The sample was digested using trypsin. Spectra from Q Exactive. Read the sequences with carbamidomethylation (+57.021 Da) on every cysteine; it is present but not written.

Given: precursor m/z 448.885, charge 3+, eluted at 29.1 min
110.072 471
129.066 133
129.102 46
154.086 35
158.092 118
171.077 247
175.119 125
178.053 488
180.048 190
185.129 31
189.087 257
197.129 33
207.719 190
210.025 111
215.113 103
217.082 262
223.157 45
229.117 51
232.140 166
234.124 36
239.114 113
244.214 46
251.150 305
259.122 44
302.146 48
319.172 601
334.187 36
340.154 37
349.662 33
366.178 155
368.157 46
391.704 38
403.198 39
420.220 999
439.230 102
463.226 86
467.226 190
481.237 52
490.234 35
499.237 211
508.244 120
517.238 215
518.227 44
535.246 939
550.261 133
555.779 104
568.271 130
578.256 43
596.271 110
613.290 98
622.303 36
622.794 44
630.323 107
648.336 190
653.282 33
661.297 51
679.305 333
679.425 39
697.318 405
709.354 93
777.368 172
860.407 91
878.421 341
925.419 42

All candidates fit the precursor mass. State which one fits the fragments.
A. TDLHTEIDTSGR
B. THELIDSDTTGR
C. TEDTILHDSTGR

Result: A, TDLHTEIDTSGR. Totals of matched b and y ions: 15 for A, 7 for B and 6 for C.

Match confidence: 99%
Fragment matches: imm H at 110.072; y1-NH3 at 158.092; y1 at 175.119; a2 at 189.087; y2-NH3 at 215.113; b2 at 217.082; internal LH-CO at 223.157; internal DL at 229.117; y2 at 232.140; internal HT at 239.114; internal LH at 251.150; y5-H2O++ at 259.122; y3-NH3 at 302.146; y3 at 319.172; b6-H2O++ at 340.154; internal DLH at 366.178; internal HTE at 368.157; y4-NH3 at 403.198; y4 at 420.220; a4 at 439.230; b4 at 467.226; internal LHTE at 481.237; y9-H2O++ at 499.237; y9++ at 508.244; y5-H2O at 517.238; y5-NH3 at 518.227; y5 at 535.246; b5-H2O at 550.261; y10-H2O++ at 555.779; b5 at 568.271; y11-H2O++ at 613.290; y11++ at 622.303; y6-H2O at 630.323; y6 at 648.336; b6-H2O at 679.305; b6 at 697.318; y7 at 777.368; y8-H2O at 860.407; y8 at 878.421; b8 at 925.419